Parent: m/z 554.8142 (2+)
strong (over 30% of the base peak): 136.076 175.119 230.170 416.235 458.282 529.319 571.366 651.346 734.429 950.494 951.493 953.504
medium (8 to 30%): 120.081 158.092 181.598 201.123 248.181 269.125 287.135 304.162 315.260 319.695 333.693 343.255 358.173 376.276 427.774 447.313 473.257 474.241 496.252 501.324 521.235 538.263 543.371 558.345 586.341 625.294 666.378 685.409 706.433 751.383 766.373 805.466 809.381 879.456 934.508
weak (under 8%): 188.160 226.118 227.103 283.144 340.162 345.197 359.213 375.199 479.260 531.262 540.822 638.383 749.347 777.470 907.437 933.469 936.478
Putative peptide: [TMT6plex]-IDIYAER, high, 99%
Modifications: a TMT 6/10/11-plex tag on the N-terminus; Chemical formula: C47[13C]4H82N11[15N]O15; Calculated monoisotopic mass: 1107.6127 Da; Precursor mass error: +1.0 ppm; Bonds covered: 6 of 6; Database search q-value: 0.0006; Observed mass: 1107.614 Da; Order not fixed by the main ion series: none
Peak assignments: 175.12 -> y1+, 304.16 -> y2+, 375.20 -> y3+, 538.26 -> y4+, 651.35 -> y5+, 766.37 -> y6+, 343.26 -> b1+, 458.28 -> b2+, 571.37 -> b3+, 734.43 -> b4+, 805.47 -> b5+, 934.51 -> b6+, 158.09 -> y1-NH3+, 287.14 -> y2-NH3+, 358.17 -> y3-NH3+, 521.24 -> y4-NH3+, 749.35 -> y6-NH3+, 315.26 -> a1+, 543.37 -> a3+, 706.43 -> a4+, 777.47 -> a5+, 136.08 -> imm Y, 230.17 -> whole tag

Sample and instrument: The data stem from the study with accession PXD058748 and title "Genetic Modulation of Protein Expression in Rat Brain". Organism of origin: Rattus norvegicus. Sample conditions: material: whole brain. Protein cleavage by trypsin. The peptide ions were fragmented by HCD; the mass spectrometer was Orbitrap Fusion.